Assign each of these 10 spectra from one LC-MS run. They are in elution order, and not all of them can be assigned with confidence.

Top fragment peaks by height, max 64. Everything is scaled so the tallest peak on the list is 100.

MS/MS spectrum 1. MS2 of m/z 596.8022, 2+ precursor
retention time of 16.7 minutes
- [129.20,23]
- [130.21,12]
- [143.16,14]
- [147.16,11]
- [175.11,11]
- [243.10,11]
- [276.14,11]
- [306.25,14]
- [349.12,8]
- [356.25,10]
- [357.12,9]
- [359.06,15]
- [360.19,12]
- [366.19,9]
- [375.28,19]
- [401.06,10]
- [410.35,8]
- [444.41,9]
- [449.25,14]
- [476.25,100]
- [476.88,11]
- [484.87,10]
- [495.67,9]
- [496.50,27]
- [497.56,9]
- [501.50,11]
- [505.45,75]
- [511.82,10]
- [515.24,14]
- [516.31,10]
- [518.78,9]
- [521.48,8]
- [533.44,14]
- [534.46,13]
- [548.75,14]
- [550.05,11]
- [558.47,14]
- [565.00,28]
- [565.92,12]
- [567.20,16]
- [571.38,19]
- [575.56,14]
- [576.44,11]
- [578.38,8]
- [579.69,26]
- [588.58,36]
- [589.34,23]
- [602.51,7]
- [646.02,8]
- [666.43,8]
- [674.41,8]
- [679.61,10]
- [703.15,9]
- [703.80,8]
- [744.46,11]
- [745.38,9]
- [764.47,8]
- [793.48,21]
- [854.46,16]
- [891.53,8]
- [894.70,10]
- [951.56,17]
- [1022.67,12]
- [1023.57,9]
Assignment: not identified

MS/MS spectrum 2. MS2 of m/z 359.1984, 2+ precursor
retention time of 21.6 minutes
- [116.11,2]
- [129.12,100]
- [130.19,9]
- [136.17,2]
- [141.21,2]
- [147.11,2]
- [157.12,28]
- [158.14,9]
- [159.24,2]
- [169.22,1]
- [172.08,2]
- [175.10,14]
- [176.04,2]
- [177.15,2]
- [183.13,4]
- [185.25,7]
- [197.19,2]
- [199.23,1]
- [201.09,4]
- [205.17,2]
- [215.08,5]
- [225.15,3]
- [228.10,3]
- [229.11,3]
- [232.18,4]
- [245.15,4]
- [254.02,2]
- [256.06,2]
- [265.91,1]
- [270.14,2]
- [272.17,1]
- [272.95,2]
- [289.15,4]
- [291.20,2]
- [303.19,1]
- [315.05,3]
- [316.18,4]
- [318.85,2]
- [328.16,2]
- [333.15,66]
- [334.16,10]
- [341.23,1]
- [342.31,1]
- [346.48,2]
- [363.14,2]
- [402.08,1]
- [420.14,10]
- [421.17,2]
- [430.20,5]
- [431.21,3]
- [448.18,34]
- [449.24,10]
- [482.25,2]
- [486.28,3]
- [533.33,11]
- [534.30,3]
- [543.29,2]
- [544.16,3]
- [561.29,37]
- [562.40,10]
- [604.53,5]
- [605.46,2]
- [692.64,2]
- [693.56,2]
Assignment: GVLDTGR
Est. probability: 85%
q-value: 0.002
Peak assignments: a2 (129.12); y3 (333.15); y5 (561.29); y4 (448.18); b2 (157.12); y1 (175.10); y5 M+1 (562.40); y4 M+1 (449.24); y4-H2O (430.20); y2-NH3 (215.08); y3-NH3 (316.18); y2 (232.18); y5-NH3 (544.16); b5 (486.28)

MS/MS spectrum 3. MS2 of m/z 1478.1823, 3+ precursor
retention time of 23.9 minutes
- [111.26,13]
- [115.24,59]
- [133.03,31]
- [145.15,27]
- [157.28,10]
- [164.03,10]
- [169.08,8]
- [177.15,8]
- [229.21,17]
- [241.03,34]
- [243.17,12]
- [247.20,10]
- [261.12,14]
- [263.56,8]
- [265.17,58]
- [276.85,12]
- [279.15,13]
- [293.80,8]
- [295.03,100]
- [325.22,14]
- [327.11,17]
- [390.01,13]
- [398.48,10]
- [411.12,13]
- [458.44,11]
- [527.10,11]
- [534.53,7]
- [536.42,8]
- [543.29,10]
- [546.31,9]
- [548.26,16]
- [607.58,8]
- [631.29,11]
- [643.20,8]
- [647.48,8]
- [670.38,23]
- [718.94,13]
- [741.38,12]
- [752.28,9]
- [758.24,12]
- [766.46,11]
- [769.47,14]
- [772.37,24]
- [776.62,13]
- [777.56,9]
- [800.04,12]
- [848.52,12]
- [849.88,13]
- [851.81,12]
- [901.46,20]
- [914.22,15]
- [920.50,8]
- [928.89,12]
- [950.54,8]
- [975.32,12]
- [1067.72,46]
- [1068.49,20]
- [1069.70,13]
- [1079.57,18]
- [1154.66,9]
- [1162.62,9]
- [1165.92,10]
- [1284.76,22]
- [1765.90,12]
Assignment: no confident match

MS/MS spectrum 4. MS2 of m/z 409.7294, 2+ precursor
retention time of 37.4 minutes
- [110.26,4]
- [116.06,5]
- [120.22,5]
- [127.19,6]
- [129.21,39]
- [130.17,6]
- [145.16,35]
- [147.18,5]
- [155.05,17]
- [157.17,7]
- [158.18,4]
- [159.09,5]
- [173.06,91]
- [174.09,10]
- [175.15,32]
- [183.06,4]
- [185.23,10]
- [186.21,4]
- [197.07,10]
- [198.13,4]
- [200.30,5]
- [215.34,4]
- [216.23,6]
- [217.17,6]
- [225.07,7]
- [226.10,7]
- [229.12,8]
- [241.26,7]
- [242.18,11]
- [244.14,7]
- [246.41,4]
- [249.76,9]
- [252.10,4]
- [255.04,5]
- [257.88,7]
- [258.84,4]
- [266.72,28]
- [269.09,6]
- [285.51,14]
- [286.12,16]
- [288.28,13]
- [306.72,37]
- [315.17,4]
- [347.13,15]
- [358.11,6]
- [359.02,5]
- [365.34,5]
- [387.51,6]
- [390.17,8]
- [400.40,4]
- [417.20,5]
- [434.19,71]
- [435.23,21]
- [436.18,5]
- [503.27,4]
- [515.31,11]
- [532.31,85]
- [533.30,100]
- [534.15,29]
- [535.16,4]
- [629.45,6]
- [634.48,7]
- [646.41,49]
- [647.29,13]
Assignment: ATNPFLR
Est. probability: 95%
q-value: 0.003
Peak assignments: b2 (173.06); y4 (532.31); y5 (646.41); a2 (145.16); y1 (175.15); y4²⁺ (266.72); y3 (435.23); b2-H2O (155.05); y5 M+1 (647.29); y2 (288.28); y4-NH3 (515.31); b3-H2O (269.09); y3 M+1 (436.18); a5 (503.27)

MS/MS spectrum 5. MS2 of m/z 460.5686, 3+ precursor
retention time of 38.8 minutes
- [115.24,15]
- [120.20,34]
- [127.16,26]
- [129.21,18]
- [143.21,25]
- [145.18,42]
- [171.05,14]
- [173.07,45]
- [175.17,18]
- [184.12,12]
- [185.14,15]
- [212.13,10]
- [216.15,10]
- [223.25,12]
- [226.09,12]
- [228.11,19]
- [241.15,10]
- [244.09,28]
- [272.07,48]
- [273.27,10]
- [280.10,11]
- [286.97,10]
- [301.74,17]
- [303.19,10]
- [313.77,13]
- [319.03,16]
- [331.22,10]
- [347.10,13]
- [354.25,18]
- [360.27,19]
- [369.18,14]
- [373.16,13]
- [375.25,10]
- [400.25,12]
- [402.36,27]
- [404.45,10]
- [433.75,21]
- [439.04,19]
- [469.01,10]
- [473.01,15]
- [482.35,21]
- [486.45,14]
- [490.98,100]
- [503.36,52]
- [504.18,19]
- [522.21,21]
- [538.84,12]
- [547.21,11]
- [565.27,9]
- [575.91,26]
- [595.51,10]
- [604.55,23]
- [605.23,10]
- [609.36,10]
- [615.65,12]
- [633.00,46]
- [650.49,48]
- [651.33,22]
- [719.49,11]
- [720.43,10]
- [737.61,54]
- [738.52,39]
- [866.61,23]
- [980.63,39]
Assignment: none found

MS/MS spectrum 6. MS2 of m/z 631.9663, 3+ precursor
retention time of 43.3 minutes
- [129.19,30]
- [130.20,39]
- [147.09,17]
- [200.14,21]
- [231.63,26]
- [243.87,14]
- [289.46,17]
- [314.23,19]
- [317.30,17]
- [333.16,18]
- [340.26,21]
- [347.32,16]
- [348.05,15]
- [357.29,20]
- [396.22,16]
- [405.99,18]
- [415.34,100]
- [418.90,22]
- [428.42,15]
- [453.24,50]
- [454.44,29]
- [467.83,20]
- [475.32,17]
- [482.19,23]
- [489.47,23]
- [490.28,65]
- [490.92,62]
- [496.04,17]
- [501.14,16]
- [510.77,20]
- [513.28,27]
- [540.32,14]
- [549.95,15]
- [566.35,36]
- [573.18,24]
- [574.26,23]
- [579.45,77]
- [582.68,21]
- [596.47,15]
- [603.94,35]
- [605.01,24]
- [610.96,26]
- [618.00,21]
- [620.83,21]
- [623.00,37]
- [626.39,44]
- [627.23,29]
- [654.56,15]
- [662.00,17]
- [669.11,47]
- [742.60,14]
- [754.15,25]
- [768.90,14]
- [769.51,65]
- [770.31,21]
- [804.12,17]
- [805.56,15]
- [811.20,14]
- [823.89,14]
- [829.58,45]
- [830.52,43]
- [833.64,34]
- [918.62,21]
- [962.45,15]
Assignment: no peptide assigned

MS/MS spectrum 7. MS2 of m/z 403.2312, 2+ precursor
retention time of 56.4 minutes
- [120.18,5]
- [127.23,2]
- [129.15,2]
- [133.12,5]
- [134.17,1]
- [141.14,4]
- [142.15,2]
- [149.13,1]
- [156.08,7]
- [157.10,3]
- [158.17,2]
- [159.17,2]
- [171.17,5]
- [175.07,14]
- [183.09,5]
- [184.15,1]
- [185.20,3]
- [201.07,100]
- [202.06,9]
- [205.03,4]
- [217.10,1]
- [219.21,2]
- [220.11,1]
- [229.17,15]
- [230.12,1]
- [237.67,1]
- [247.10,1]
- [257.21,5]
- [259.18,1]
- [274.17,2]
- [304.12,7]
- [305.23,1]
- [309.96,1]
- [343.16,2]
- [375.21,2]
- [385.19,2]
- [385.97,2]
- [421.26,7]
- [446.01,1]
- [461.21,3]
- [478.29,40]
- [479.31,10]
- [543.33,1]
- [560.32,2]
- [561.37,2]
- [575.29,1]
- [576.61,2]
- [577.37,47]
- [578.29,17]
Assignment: DIVGFVR
Est. probability: 90%
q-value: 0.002
Peak assignments: a2 (201.07); y5 (577.37); y4 (478.29); y5 M+1 (578.29); b2 (229.17); y1 (175.07); y4 M+1 (479.31); y3 (421.26); y2-NH3 (257.21); Imm-F (120.18); y4-NH3 (461.21); y2 (274.17)

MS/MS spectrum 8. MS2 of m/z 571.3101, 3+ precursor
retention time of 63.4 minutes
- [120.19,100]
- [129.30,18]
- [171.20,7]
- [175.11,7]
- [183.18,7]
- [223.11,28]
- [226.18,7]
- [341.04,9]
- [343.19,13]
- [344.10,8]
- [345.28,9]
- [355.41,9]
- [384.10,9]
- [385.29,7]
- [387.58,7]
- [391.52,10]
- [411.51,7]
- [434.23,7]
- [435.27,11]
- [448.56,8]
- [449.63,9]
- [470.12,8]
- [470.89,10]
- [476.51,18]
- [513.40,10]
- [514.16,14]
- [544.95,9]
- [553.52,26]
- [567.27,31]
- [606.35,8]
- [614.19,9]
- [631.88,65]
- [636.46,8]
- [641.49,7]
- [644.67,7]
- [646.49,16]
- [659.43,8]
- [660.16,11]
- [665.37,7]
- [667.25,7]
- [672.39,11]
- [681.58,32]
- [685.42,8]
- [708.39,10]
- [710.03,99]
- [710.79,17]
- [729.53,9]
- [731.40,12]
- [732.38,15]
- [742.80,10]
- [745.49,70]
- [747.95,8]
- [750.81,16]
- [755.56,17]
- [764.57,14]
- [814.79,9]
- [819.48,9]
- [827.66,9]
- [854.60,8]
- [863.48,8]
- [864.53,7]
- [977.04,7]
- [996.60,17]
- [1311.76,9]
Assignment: no confident match

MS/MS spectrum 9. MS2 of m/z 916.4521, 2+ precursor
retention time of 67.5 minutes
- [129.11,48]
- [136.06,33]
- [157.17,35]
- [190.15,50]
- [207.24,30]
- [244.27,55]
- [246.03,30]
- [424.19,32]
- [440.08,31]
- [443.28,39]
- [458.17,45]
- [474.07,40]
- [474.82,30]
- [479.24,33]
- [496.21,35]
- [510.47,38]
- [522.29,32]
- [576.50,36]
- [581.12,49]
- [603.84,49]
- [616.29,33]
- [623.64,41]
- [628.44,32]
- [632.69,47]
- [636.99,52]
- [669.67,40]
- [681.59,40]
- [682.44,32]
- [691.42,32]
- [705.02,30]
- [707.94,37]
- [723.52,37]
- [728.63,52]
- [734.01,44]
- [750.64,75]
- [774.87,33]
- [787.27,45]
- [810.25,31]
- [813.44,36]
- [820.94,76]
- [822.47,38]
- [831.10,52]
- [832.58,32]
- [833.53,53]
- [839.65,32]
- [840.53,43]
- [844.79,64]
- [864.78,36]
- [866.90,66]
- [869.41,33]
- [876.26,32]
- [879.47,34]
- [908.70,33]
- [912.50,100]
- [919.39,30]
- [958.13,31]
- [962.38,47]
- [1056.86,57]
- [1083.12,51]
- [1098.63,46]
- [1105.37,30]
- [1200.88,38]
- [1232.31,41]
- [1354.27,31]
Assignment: no peptide assigned

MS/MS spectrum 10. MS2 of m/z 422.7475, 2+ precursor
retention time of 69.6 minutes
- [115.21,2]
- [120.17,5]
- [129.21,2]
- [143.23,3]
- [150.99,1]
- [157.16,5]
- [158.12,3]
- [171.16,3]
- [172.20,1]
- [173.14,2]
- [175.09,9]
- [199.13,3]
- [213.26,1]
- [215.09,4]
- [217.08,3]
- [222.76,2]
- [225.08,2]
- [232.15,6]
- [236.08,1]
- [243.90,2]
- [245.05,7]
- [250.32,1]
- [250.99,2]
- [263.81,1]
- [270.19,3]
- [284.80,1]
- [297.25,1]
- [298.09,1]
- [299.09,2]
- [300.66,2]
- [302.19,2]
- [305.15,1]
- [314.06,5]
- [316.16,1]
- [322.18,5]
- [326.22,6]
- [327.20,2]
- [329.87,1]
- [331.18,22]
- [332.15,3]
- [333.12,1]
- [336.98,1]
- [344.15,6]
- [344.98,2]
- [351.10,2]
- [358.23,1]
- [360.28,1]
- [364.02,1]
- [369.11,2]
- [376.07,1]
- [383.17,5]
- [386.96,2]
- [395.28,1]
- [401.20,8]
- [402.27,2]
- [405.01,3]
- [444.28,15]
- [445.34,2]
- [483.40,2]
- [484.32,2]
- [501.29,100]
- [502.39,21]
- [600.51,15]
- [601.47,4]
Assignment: QDSIIIR
Est. probability: 45%
Peak assignments: b3 (331.18); b4 (444.28); y1 (175.09); y3 (401.20); y1-H2O (157.16); b3-NH3 (314.06); y3 M+1 (402.27); b4 M+1 (445.34)

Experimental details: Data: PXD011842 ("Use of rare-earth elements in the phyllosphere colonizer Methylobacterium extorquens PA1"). The sample material stems from Methylorubrum extorquens PA1. Sample conditions: strain: PA1; material: bacterial cells. The digest was prepared with trypsin. MS2 spectra: HCD, acquired on Orbitrap Fusion. Fragment tolerance: 0.5 m/z.